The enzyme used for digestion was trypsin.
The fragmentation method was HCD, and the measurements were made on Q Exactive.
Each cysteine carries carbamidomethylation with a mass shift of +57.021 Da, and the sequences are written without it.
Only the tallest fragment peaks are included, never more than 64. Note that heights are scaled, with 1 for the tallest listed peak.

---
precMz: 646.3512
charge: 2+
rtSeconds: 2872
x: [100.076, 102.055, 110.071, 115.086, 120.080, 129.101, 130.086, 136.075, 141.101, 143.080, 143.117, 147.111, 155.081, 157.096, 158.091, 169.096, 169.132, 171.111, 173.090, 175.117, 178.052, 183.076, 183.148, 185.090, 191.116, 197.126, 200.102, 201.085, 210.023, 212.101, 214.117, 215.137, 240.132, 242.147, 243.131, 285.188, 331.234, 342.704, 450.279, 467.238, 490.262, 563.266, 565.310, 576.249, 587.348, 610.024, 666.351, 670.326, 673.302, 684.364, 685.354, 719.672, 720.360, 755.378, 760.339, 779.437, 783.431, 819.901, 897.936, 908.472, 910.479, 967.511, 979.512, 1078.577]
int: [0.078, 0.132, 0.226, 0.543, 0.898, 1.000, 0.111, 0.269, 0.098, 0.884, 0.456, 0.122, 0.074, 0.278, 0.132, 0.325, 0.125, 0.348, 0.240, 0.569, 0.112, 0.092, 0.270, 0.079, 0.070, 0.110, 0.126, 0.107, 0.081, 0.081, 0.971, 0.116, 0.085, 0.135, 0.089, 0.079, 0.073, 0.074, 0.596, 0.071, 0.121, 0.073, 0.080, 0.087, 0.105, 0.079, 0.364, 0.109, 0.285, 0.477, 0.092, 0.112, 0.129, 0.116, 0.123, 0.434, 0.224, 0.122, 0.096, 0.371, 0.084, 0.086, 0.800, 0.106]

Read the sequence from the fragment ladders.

Precursor m/z 646.3512 at 2+ works out to 1290.688 Da neutral mass.

y series, C-terminal end first, starting from the mass of water plus a proton (19.018):
y1 175.117: +156.099 = R
y3 450.279: +275.162 = a mass that would fit F + K
y4 565.310: +115.031 = D
y5 666.351: +101.041 = T
y6 779.437: +113.086 = L/I
y7 908.472: +129.035 = E
y8 979.512: +71.040 = A
y9 1078.577: +99.065 = V
From the last y ion up to MH+: 213.12 = a mass that would fit G + R, or N + V

b-ion series, N-terminus onward, starting at 1.007 (a proton):
b2 143.080: +142.073 = perhaps A + A
b3 214.117: +71.037 = A

Partial sequence: <142.073>AVAELTD<275.162>R. L stands for leucine or isoleucine, which have the same mass.

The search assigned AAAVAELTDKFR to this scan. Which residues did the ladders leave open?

Gap 142.073 -> AA (142.074)
Gap 275.162 -> KF (275.163)
Total: 1290.693 Da calculated, 1290.688 Da from the precursor.

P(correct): 0.99
Ions assigned:
  175.117 y1
  450.279 y3
  565.310 y4
  666.351 y5
  779.437 y6
  908.472 y7
  979.512 y8
  490.262 y8^2+
  1078.577 y9
  143.080 b2
  214.117 b3
  158.091 y1-NH3
  115.086 a2
  143.117 internal AV-CO
  171.111 internal AV
  173.090 internal AE-CO
  183.076 internal AE-H2O
  197.126 internal LT-H2O
  201.085 internal AE
  215.137 internal LT
  242.147 internal AAV
  243.131 internal EL
  102.055 immonium E
  120.080 immonium F